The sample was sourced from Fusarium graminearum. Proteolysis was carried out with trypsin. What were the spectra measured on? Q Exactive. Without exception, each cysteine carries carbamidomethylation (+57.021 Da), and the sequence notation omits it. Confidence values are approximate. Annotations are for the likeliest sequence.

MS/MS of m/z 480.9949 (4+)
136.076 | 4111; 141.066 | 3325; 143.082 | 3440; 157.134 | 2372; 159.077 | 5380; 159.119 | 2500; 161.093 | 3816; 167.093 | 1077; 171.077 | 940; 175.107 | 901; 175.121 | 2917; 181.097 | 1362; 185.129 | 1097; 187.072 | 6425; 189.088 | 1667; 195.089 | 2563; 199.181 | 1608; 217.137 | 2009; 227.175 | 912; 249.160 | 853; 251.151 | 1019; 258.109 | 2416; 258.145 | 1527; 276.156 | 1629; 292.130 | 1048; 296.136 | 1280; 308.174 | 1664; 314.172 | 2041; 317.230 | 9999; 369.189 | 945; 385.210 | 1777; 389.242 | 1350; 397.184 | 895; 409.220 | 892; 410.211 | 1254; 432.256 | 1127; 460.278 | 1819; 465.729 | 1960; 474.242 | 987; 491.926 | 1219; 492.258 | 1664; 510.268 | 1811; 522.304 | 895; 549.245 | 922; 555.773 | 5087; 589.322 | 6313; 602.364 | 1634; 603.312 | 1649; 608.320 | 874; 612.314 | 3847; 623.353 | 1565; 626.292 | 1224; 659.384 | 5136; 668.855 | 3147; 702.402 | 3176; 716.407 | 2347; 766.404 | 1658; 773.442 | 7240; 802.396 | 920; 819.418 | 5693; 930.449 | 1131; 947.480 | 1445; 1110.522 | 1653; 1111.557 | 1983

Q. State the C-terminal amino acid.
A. It is arginine (R).

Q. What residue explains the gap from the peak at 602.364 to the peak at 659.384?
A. The match is glycine (G): gap 57.020, residue mass 57.021.

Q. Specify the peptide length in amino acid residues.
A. 17 residues in total.

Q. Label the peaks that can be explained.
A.
175.121: y1 +R
317.230: y2 +K(me)
159.119: y2²⁺
432.256: y3 +D
602.364: y5 +GI
659.384: y6 +G
819.418: y7 +C
410.211: y7²⁺
947.480: y8 +Q
474.242: y8²⁺
555.773: y9²⁺ +Y
612.314: y10²⁺ +I
668.855: y11²⁺ +L
491.926: y12³⁺ +H
189.088: b2 +ST
802.396: y7-NH3
930.449: y8-NH3
465.729: y8-NH3²⁺
603.312: y10-H2O²⁺
171.077: b2-H2O
161.093: a2
141.066: internal TG-H2O
159.077: internal TG
167.093: internal GH-CO
195.089: internal GH
199.181: internal LI-CO
227.175: internal LI
251.151: internal HL
258.145: internal DK(me)
292.130: internal YQ
296.136: internal TGH
308.174: internal GHL
397.184: internal TTGH
409.220: internal TGHL
136.076: Y immonium
492.258: y12³⁺ isotope

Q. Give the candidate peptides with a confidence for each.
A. STTTGHLIYQCGGIDK(me)R - highly likely